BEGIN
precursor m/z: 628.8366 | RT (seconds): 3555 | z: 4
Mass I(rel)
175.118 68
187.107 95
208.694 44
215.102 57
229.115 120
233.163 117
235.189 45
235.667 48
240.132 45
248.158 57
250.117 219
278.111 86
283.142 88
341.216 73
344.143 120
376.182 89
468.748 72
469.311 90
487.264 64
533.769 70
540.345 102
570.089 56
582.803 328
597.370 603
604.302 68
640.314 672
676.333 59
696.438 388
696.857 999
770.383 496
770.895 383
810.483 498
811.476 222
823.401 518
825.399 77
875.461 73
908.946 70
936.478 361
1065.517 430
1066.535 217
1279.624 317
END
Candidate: KQIVAGVNYFLDVELGRTTC(cam)TK 99%
Modifications: carbamidomethylation on C20
Elemental formula: C111H182N30O34S
Mass error: +0.7 ppm
Backbone bonds with an ion: 13 of 21
Species: Homo sapiens
Observed mass: 2511.317 Da
Fragment ions: {"187.107": "internal DV-CO", "215.102": "internal DV", "229.115": "internal LD", "240.132": "b2-NH3", "248.158": "y2", "250.117": "internal NY-CO", "278.111": "internal NY", "341.216": "internal QIV", "344.143": "internal DVE", "376.182": "internal FLD", "468.748": "y8²⁺", "469.311": "b4", "540.345": "b5", "582.803": "y10²⁺", "597.370": "b6", "640.314": "y11²⁺", "696.438": "b7", "696.857": "y12²⁺", "770.383": "y13²⁺", "810.483": "b8", "823.401": "y7", "908.946": "y15²⁺", "936.478": "y8", "1065.517": "y9", "1279.624": "y11"}

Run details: The sample comes from Homo sapiens. Sample conditions: material: urine; method: MStern blot, Q Exactive, 75 min gradient, DDA. Digestion enzyme: trypsin. The peptide ions were fragmented by HCD.